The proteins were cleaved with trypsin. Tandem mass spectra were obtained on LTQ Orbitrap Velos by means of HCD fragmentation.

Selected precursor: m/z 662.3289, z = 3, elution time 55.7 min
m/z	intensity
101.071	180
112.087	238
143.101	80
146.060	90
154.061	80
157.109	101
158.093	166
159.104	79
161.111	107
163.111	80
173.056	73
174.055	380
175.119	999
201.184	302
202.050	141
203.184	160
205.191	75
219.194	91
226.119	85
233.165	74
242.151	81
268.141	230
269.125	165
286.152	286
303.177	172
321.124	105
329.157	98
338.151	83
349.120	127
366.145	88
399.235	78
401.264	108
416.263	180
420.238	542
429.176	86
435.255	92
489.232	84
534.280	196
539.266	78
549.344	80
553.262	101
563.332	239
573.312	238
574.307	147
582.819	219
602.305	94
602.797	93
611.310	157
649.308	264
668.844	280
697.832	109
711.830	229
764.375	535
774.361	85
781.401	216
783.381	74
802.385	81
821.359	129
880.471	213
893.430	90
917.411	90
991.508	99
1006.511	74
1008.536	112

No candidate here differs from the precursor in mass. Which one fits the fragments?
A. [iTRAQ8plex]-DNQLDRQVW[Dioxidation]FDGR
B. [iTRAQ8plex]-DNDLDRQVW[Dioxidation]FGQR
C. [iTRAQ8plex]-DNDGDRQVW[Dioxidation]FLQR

Answer: C

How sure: highly likely, 90%
Marked peaks:
Q immonium 101.07
R-17 immonium 112.09
y1-18 157.11
y1-17 158.09
int DG 173.06
y1 175.12
int LQ 242.15
y2-17 286.15
y2 303.18
int GDR 329.16
int W[Dioxidation]F-28 338.15
int W[Dioxidation]F 366.15
y3-17 399.24
y3 416.26
b1 420.24
b6(2+) 489.23
b2 534.28
b7(2+) 553.26
y4 563.33
y8-17(2+) 574.31
y8(2+) 582.82
int RQVW[Dioxidation] 602.31
b8(2+) 602.80
b3 649.31
y10(2+) 668.84
b9(2+) 711.83
y5-17 764.38
y5 781.40
y12(2+) 783.38
b5 821.36
y6 880.47
y7-17 991.51
y7 1008.54